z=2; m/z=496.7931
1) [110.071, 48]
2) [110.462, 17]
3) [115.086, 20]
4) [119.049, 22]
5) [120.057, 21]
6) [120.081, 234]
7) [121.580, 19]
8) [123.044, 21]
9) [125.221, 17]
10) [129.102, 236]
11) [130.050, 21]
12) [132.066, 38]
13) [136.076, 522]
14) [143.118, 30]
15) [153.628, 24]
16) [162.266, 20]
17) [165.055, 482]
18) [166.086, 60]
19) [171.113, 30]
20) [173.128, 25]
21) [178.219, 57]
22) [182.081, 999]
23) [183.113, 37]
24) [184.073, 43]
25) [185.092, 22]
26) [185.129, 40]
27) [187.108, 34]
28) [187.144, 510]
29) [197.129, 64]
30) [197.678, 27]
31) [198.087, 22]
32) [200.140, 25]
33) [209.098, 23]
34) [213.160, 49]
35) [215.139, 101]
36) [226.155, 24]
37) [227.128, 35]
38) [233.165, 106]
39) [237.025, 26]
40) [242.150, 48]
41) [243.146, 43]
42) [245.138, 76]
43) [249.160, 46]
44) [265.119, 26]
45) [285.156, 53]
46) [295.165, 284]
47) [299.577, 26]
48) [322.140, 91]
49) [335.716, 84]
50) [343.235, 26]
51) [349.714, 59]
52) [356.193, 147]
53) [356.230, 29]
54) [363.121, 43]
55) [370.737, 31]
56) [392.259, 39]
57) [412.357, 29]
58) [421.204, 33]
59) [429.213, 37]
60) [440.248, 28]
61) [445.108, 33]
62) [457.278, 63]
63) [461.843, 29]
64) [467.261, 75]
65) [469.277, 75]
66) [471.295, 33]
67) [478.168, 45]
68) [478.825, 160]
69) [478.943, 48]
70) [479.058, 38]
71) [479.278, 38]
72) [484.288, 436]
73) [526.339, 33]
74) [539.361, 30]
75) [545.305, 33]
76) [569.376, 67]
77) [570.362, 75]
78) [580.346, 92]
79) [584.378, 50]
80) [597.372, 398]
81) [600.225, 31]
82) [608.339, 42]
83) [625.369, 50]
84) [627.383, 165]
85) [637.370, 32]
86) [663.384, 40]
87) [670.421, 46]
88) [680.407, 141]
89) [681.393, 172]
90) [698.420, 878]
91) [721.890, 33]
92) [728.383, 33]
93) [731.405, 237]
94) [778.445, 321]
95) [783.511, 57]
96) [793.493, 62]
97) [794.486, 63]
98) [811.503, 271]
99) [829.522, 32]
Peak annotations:
- y1 +Y, 182.081
- y2 +L, 295.165
- y7, 778.445
- b2 +TL, 215.139
- b3 +K, 343.235
- b4 +N, 457.278
- b5 +L, 570.362
- b6 +G, 627.383
- b7 +A, 698.420
- b7++, 349.714
- b8 +L, 811.503
- b2-H2O, 197.129
- b4-NH3, 440.248
- b7-H2O, 680.407
- b7-NH3, 681.393
- b8-H2O, 793.493
- a2, 187.144
- a7, 670.421
- a8, 783.511
- LG-CO internal, 143.118
- LG internal, 171.113
- AL internal, 185.129
- LGA internal, 242.150
- KN internal, 243.146
- NLG internal, 285.156
- NLGA internal, 356.193
- LKN internal, 356.230
- Y immonium, 136.076
ID: TLKNLGALY 99%
Backbone bonds with an ion: 7 of 8; From protein: Kinesin light chain 1 (KLC1, Q07866); Position in protein: 466-474; Species: Homo sapiens

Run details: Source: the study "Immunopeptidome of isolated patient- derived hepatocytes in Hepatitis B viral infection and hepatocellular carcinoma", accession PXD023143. Organism(s): Homo sapiens. Sample details: extract: HLA-I bound peptides (immunoprecipitation). The workflow contained no protease digestion step. Mass spectrometer: Orbitrap Fusion Lumos. Fragmentation method: HCD.